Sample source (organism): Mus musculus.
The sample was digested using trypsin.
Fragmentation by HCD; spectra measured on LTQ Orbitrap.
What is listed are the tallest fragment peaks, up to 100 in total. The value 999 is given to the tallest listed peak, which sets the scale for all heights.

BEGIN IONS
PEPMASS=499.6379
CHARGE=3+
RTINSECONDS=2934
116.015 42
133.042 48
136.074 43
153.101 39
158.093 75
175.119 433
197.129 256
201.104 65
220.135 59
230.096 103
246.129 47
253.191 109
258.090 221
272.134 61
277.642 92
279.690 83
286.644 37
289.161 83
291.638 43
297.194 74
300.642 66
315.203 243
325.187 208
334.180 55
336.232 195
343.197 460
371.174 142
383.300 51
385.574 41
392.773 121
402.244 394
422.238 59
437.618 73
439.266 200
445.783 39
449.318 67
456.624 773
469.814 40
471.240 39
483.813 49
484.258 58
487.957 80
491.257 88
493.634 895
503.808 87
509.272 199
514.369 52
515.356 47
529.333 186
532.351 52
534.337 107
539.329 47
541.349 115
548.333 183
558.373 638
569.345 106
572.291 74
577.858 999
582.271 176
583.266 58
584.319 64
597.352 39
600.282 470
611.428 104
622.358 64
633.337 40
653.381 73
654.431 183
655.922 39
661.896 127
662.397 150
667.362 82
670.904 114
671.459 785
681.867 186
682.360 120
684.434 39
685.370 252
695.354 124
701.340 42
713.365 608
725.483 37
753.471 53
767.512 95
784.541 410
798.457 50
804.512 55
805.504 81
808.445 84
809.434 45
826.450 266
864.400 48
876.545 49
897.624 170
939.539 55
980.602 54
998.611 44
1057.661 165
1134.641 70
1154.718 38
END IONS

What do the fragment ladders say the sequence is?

The 3+ precursor ion, m/z 499.6379, has neutral mass 1495.892 Da.

y series (read from the C-terminus; start 19.018, water plus a proton):
y1 175.119: +156.101 = R
y2 289.161: +114.042 = N
y3 402.244: +113.083 = L/I
y4 558.373: +156.129 = K(+28.03)
y5 671.459: +113.086 = L/I
y6 784.541: +113.082 = L/I
y7 897.624: +113.083 = L/I
y8 1057.661: +160.037 = C(+57.02)
y9 1154.718: +97.057 = P
Remaining mass between the last y ion and MH+: 342.18 = a gap, perhaps R + W

The b ions, taken from the N-terminus, build up from a proton (1.007):
b? 343.197: +342.190 = a gap, perhaps R + W
b? 600.282: +257.085 = a gap, perhaps C(+57.02) + P, or E + Q
b? 713.365: +113.083 = L/I
b? 826.450: +113.085 = L/I
b? 939.539: +113.089 = L/I

Combined: (342.190 Da)PC(+57.02)LLLK(+28.03)LNR. These steps give only the mass of each gap. L stands for leucine or isoleucine, which have the same mass.

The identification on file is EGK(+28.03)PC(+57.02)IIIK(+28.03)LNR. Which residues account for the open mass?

The gap of 342.190 is EGK(+28.03), calculated 342.190.
The peptide's calculated mass is 1495.891 Da.

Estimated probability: 0.90
Annotated peaks:
133.042	Imm-C(cam)
158.093	y1-17
175.119	y1
230.096	int(PC(+57.02)-28)
258.090	int(PC(+57.02))
272.134	y2-17
279.690	y4^2+
289.161	y2
291.638	b5-18^2+
300.642	b5^2+
315.203	a3
325.187	b3-18
336.232	y5^2+
343.197	b3
371.174	int(PC(+57.02)I)
383.300	int(IIK(+28.03))
385.574	y9^3+
392.773	y6^2+
402.244	y3
422.238	b4-18
437.618	y10^3+
449.318	y7^2+
456.624	y11^3+
471.240	int(GK(+28.03)PC(+57.02))
484.258	int(PC(+57.02)II)
493.634	precursor-18^3+
529.333	y8^2+
539.329	b9-18^2+
541.349	y4-17
548.333	b9^2+
558.373	y4
569.345	y9-17^2+
572.291	a5
577.858	y9^2+
582.271	b5-18
600.282	b5
653.381	b11-17^2+
654.431	y5-17
655.922	y10^2+
661.896	b11^2+
662.397	b11^2+ iso1
671.459	y5
684.434	y11^2+
685.370	a6
695.354	b6-18
713.365	b6
753.471	int(PC(+57.02)IIIK(+28.03))
767.512	y6-17
784.541	y6
798.457	a7
808.445	b7-18
826.450	b7
897.624	y7
939.539	b8
1057.661	y8
1154.718	y9